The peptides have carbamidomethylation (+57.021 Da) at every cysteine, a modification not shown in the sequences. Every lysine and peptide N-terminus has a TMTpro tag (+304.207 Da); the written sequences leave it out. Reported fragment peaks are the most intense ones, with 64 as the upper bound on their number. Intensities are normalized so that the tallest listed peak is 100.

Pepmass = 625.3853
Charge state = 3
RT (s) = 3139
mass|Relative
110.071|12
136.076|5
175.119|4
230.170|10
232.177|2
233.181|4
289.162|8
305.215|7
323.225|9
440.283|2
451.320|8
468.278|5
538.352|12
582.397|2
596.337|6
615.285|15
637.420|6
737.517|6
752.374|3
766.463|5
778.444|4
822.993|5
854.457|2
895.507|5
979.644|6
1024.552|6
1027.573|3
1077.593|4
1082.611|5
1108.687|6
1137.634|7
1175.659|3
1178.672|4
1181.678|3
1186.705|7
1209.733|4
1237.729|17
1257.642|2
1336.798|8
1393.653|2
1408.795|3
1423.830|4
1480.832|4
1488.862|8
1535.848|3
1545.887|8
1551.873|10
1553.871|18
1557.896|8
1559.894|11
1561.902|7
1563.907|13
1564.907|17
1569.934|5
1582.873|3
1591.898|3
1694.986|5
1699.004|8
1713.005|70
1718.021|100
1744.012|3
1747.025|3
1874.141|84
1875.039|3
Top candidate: KLEEEVSK [99%]
Mods: only the fixed ones
Calculated monoisotopic mass: 1873.1342 Da
Bond coverage: 7 of 7
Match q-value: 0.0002
Measured neutral mass: 1873.134 Da
Residues the ladder does not order: none
Ion assignments: 451.320 y1, 538.352 y2, 637.420 y3, 766.463 y4, 895.507 y5, 1024.552 y6, 1137.634 y7, 737.517 b1, 979.644 b3, 1108.687 b4, 1237.729 b5, 1336.798 b6, 1423.830 b7, 1209.733 a5, 1874.141 precursor, 305.215 intact tag

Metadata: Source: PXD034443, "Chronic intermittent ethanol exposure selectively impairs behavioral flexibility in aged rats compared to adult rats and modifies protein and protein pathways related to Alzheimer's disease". Taxonomy: Rattus norvegicus. Sample conditions: material: hippocampus; time: young adult (8 weeks old at start); tmt mix: ethanol gavage and water gavage rats; fraction: 2. Peptides were generated by digestion with trypsin. The instrument used was Q Exactive HF.